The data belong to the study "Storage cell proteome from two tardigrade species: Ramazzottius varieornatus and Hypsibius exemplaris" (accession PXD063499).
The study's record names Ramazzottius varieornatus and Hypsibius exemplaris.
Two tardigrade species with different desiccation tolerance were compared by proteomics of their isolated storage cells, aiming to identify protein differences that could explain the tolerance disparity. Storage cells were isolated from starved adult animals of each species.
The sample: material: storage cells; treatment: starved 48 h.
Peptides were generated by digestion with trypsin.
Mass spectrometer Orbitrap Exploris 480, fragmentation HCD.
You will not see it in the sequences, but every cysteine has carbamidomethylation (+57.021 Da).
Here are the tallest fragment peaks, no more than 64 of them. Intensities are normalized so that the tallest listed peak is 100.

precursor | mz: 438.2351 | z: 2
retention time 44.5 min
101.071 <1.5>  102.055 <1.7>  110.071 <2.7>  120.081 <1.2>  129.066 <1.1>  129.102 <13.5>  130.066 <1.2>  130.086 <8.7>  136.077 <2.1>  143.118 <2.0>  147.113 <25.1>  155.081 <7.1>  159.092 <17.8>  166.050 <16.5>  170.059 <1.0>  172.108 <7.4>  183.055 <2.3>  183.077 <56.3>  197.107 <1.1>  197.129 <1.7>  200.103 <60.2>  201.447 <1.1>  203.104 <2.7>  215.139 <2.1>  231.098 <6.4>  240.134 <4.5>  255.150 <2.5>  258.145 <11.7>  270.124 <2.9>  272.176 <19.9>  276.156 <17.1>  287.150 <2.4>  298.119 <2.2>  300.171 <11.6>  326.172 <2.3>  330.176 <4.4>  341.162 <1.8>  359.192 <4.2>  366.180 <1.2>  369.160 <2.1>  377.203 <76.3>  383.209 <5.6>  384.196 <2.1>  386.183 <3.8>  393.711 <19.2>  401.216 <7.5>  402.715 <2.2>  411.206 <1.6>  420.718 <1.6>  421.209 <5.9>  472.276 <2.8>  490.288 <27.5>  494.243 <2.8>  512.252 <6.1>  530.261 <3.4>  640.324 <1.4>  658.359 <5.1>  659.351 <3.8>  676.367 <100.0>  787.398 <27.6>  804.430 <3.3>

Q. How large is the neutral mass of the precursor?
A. 874.456 Da; that is (m/z − 1.00728) times 2.

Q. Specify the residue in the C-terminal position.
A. Residue: lysine (K).

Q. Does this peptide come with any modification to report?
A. No.

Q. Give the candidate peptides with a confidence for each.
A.
1) AQWITEK, confident, 99%

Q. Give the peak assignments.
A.
ion	m/z
y1	147.113
y2	276.156
y3	377.203
y4	490.288
y5	676.367
y6	804.430
y6++	402.715
b2	200.103
b3	386.183
y1-H2O	129.102
y1-NH3	130.086
y2-H2O	258.145
y3-H2O	359.192
y4-H2O	472.276
y5-H2O	658.359
y5-NH3++	330.176
y6-NH3	787.398
y6-H2O++	393.711
b2-NH3	183.077
a2	172.108
internal IT-H2O	197.129
internal TE-CO	203.104
internal IT	215.139
internal TE	231.098
internal WI-CO	272.176
internal WI	300.171
internal WIT-H2O	383.209
internal WIT	401.216
internal WITE	530.261
Imm-Q	101.071
Imm-E	102.055
Imm-W	159.092

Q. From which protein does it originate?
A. Fructose-bisphosphate aldolase (RvY_13880, A0A1D1VR71, Ramazzottius varieornatus), residues 215 to 221 (shared; other genes: 1).

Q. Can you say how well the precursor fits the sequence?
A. The calculated value is m/z 438.2347, and the resulting error is +0.9 ppm.

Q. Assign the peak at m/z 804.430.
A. For m/z 804.430, the assignment is y6: the last 6 residues (QWITEK), charge 1+.

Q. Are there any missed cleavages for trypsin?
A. It has none.